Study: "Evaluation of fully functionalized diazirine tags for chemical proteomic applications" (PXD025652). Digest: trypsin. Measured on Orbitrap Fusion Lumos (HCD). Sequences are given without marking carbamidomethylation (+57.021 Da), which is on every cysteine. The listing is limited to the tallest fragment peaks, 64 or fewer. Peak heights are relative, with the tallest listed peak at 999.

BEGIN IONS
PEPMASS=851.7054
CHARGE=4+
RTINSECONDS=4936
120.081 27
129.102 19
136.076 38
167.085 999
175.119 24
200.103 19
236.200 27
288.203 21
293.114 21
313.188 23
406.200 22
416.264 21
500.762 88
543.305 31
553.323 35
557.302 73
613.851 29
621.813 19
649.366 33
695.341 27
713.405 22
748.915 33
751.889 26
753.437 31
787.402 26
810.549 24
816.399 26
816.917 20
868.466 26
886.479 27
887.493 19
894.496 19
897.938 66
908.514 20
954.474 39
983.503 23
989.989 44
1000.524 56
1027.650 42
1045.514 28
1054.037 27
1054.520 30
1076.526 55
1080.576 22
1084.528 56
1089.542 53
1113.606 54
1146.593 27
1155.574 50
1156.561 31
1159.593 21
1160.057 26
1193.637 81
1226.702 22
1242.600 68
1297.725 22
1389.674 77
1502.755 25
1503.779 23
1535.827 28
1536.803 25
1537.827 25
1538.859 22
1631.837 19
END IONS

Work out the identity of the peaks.
175.119 → y1 +R
288.203 → y2 +L
416.264 → y3 +Q
553.323 → y4 +H
753.437 → y6 +SL
868.466 → y7 +D
983.503 → y8 +D
1084.528 → y9 +T
1155.574 → y10 +A
1242.600 → y11 +S
621.813 → y11(2+)
1389.674 → y12 +F
695.341 → y12(2+)
1502.755 → y13 +L
751.889 → y13(2+)
816.399 → y14(2+) +E
897.938 → y15(2+) +Y
954.474 → y16(2+) +L
989.989 → y17(2+) +A
1054.037 → y18(2+) +Q
1089.542 → y19(2+) +A
787.402 → b7
886.479 → b8 +V
1000.524 → b9 +N
500.762 → b9(2+)
1113.606 → b10 +I
557.302 → b10(2+)
1226.702 → b11 +L
613.851 → b11(2+)
1297.725 → b12 +A
649.366 → b12(2+)
713.405 → b13(2+) +Q
748.915 → b14(2+) +A
1045.514 → y18-NH3(2+)
1193.637 → y21-H2O(2+)
200.103 → internal AQ
293.114 → internal YE
313.188 → internal VVN
406.200 → internal LYE
120.081 → F immonium
136.076 → Y immonium

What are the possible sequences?
KTSHSFVVNILAQALYELFSATDDSLHQLR (prob. 90%)

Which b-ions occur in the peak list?
b7, b8, b9, b10, b11, b12, b13 and b14.

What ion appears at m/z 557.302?
m/z 557.302: b10(2+), the first 10 residues (KTSHSFVVNI), charge 2+.